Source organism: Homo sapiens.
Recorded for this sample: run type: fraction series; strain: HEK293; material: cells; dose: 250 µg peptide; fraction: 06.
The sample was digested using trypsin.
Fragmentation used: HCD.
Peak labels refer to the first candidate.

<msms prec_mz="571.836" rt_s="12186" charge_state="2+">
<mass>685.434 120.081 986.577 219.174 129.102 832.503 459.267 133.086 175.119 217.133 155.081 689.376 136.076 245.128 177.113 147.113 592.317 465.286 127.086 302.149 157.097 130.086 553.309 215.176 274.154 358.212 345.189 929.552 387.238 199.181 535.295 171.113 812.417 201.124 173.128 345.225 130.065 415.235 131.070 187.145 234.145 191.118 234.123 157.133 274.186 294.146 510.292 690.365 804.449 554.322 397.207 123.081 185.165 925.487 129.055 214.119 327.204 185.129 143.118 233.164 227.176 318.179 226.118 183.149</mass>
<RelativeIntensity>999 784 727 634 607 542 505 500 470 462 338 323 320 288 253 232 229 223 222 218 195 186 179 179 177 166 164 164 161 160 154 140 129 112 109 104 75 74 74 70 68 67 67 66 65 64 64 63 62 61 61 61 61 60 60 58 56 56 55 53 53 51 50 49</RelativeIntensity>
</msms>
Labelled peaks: y1 175.119, y2 274.186, y3 345.225, y4 459.267, y6 685.434, y7 832.503, y8 929.552, y8 2+ 465.286, y9 986.577, b1 157.097, b2 214.119, b5-H2O 553.309, a1 129.102, int GP-CO 127.086, int AV-CO 143.118, int GP 155.081, int AV 171.113, int LL-CO 199.181, int PF-CO 217.133, int LL 227.176, int PF 245.128, int GPF 302.149, int PFL 358.212, int GPFL 415.235, imm. F 120.081
Suggested sequence: [+43.0058]-LGPFLLNAVR
Probability: 99%
Lower-ranked matches: none found
Modified residues: carbamylation on the N-terminus
Intensity explained: 60%
Backbone bonds with an ion: 8 of 9
From protein: TRPM8 channel-associated factor 1 (TCAF1, Q9Y4C2)
Protein's organism: Homo sapiens
Residues whose order the peaks leave open: none